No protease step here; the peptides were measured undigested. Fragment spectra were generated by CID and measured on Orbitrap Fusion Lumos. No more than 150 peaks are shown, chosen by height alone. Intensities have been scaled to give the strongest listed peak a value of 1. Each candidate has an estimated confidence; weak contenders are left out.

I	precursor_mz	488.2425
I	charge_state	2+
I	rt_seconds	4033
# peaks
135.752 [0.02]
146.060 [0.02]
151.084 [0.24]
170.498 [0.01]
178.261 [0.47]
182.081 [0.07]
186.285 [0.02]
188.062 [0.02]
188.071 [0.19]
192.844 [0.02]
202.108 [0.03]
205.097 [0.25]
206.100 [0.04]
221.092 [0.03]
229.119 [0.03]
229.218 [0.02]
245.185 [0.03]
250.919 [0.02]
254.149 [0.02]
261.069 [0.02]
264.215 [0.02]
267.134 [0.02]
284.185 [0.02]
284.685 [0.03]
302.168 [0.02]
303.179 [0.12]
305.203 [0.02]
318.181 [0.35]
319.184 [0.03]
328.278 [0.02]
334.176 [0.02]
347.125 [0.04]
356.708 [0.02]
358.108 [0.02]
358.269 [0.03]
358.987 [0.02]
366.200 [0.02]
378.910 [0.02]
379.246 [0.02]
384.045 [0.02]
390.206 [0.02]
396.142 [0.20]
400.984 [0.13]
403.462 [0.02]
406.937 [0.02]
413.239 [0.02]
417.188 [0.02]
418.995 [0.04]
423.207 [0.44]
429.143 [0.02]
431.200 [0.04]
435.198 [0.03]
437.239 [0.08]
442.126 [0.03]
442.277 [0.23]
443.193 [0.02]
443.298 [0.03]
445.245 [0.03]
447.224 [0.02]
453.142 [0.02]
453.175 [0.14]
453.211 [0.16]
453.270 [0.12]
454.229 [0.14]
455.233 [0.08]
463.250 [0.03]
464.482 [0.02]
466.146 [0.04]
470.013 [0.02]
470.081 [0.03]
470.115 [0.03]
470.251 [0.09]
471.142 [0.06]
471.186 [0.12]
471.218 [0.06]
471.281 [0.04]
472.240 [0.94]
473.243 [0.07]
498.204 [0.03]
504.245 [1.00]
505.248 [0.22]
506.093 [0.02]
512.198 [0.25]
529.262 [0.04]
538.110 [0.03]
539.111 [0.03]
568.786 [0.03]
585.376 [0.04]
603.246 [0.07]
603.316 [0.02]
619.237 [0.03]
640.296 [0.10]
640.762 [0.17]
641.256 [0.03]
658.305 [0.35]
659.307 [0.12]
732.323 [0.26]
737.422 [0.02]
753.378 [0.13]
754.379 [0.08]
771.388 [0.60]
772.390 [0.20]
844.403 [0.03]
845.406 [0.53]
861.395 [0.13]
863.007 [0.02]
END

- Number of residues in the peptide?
  A total of 9 residues.

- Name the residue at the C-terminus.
  Residue: tryptophan (W).

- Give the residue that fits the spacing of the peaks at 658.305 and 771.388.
  Spacing 113.083 -> leucine or isoleucine (L/I), residue mass 113.084.

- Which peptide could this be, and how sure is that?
  VESGVGELW
Est. probability: 99%
Alternatives: none found

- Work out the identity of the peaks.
  205.097  y1
206.100  y1 isotope
229.119  b2
318.181  y2
319.184  y2 isotope
447.224  y3
454.229  b5-H2O
455.233  b5-H2O isotope
472.240  b5
473.243  b5 isotope
504.245  y4
505.248  y4 isotope
529.262  b6
603.316  y5
640.296  b7-H2O
658.305  b7
659.307  b7 isotope
753.378  b8-H2O
754.379  b8-H2O isotope
771.388  b8
772.390  b8 isotope

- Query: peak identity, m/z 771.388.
  The signal at m/z 771.388 corresponds to b8, namely the first 8 residues (VESGVGEL), charge 1+.

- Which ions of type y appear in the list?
  y1, y2, y3, y4 and y5.

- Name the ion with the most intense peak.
  m/z 504.245 = y4; the last 4 residues (GELW), charge 1+.